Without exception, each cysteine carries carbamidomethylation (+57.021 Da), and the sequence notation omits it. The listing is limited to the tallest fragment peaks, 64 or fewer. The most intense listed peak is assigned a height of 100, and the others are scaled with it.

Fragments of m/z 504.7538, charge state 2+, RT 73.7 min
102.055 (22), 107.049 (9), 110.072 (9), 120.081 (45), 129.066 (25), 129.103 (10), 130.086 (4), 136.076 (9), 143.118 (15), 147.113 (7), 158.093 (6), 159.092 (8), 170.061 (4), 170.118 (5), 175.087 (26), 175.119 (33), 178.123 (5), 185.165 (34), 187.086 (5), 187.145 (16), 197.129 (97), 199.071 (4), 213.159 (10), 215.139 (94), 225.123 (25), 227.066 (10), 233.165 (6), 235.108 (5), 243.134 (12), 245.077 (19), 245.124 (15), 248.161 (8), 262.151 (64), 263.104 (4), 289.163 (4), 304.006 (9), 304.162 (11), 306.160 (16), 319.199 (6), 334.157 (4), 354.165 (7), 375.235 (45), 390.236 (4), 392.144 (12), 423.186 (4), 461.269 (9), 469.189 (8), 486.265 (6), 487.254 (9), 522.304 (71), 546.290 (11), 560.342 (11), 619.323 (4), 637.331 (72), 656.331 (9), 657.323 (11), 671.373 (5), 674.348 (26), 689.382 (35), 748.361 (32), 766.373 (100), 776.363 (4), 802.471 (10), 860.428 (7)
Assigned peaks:
m/z 175.119: y1
m/z 262.151: y2
m/z 375.235: y3
m/z 522.304: y4
m/z 637.331: y5
m/z 766.373: y6
m/z 243.134: b2
m/z 158.093: y1-NH3
m/z 245.124: y2-NH3
m/z 619.323: y5-H2O
m/z 748.361: y6-H2O
m/z 225.123: b2-H2O
m/z 354.165: b3-H2O
m/z 469.189: b4-H2O
m/z 102.055: a1
m/z 215.139: a2
m/z 227.066: int ED-H2O
m/z 235.108: int DF-CO
m/z 245.077: int ED
m/z 263.104: int DF
m/z 392.144: int EDF
m/z 120.081: imm. F
Proposed peptides: {"EIEDFISR": "confident, 99%"}
PTMs: none; Elemental formula: C44H69N11O16; Precursor error: +0.7 ppm; Matched intensity: 57%; Bond coverage: 6 of 7; Taxon: Helicobacter cinaedi; Neutral mass: 1007.493 Da; Order taken from the database: E1-I2

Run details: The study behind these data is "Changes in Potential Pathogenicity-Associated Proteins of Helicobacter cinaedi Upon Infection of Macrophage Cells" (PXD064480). The biological material was derived from Helicobacter cinaedi CCUG 18818 = ATCC BAA-847. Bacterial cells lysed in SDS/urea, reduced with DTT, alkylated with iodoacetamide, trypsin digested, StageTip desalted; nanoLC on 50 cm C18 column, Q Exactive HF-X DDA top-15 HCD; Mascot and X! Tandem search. Sample conditions: strain: ATCC BAA-847. Peptides were produced with trypsin as the protease.